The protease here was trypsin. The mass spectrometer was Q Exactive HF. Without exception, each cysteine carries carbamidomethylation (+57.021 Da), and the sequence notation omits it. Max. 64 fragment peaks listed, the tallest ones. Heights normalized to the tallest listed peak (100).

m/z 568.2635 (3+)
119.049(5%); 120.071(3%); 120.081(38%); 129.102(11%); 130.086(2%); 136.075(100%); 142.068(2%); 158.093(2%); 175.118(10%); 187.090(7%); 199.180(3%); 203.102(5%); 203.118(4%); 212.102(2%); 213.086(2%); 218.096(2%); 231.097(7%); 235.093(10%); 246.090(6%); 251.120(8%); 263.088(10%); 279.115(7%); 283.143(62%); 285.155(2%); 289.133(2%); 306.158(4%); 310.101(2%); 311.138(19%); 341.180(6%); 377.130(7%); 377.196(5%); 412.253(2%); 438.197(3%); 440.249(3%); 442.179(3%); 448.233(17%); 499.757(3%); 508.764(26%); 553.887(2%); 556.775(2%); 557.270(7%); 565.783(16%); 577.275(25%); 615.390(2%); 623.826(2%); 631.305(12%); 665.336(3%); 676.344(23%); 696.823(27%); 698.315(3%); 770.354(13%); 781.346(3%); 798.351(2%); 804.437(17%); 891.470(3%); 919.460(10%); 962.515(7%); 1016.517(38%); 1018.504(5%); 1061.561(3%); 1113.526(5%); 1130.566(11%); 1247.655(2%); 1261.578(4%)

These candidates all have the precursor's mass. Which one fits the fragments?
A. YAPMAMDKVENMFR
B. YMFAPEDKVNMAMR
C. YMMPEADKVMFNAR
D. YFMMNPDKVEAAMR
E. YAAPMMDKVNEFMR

Candidate D.

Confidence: secure
Fragment annotation:
mz,ion
175.118,y1
306.158,y2
377.196,y3
448.233,y4
577.275,y5
676.344,y6
804.437,y7
919.460,y8
1016.517,y9
508.764,y9++
1130.566,y10
565.783,y10++
631.305,y11++
696.823,y12++
770.354,y13++
311.138,b2
442.179,b3
158.093,y1-NH3
289.133,y2-NH3
499.757,y9-H2O++
1113.526,y10-NH3
556.775,y10-H2O++
557.270,y10-NH3++
283.143,a2
212.102,int(NP)
213.086,int(PD)
218.096,int(MN-CO)
235.093,int(MM-CO)
246.090,int(MN)
251.120,int(FM-CO)
263.088,int(MM)
279.115,int(FM)
341.180,int(PDK)
377.130,int(MMN)
440.249,int(PDKV)
120.081,imm(F)
136.075,imm(Y)